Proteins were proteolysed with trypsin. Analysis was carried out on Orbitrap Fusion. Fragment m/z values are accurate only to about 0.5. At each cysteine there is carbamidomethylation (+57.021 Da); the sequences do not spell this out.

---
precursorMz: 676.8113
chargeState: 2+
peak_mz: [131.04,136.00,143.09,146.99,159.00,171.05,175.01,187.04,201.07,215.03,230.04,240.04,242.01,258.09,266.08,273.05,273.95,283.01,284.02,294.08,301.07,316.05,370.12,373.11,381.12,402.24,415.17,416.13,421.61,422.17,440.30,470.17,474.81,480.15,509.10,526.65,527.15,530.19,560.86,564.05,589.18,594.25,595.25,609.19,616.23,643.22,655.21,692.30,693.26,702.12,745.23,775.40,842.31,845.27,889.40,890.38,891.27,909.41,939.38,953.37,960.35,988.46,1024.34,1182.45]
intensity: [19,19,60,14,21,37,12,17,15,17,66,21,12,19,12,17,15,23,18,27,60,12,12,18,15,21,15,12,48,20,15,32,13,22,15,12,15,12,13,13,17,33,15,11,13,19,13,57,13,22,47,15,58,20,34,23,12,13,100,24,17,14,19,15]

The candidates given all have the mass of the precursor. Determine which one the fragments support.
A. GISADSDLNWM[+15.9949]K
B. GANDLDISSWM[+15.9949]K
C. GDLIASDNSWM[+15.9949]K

Candidate A, GISADSDLNWM[+15.9949]K. Matching the b and y ions to the spectrum gives 9 for A, 3 for B and 4 for C.

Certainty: near certain
Peak identities:
ion	m/z
a(2)	143.09
y(1)	146.99
immonium W	159.00
b(2)	171.05
a(3)	230.04
b(3)-H2O	240.04
b(3)	258.09
y(2)	294.08
a(4)	301.07
y(3)	480.15
y(4)	594.25
y(4) isotope	595.25
y(7)	909.41
y(8)	1024.34
y(10)	1182.45